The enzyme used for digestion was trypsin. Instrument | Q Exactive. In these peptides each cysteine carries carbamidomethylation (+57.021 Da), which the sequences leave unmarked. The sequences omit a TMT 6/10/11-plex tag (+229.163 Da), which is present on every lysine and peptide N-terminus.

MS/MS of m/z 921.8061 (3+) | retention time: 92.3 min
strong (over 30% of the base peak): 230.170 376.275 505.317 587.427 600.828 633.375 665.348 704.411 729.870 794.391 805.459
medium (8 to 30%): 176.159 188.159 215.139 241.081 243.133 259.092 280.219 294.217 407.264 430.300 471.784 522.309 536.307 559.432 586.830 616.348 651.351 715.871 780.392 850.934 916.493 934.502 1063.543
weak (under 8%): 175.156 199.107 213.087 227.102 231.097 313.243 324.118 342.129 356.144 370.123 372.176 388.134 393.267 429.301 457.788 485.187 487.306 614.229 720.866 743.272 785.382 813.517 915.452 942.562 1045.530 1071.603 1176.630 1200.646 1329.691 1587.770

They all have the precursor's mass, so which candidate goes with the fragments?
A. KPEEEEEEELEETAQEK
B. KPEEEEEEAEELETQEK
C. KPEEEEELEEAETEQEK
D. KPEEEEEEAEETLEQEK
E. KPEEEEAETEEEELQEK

A, which is KPEEEEEEELEETAQEK.

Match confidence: very high, 99%
Annotation:
  199.107 PE-28 internal
  213.087 ET-18 internal
  215.139 EL-28 internal
  227.102 PE internal
  230.170 intact tag
  231.097 ET internal
  241.081 EE-18 internal
  243.133 EL internal
  259.092 EE internal
  294.217 b1^2
  356.144 PEE internal
  370.123 EEE-18 internal
  372.176 EEL internal
  376.275 y1
  388.134 EEE internal
  407.264 b3^2
  471.784 b4^2
  485.187 PEEE internal
  487.306 y2-18
  505.317 y2
  536.307 b5^2
  559.432 a1
  587.427 b1
  600.828 b6^2
  614.229 PEEEE internal
  616.348 y3-17
  633.375 y3
  665.348 b7^2
  704.411 y4
  720.866 b8-18^2
  729.870 b8^2
  743.272 PEEEEE internal
  785.382 b9-18^2
  794.391 b9^2
  805.459 y5
  813.517 b3
  850.934 b10^2
  915.452 b11^2
  916.493 y6-18
  934.502 y6
  942.562 b4
  1045.530 y7-18
  1063.543 y7
  1071.603 b5
  1176.630 y8
  1200.646 b6
  1329.691 b7
  1587.770 b9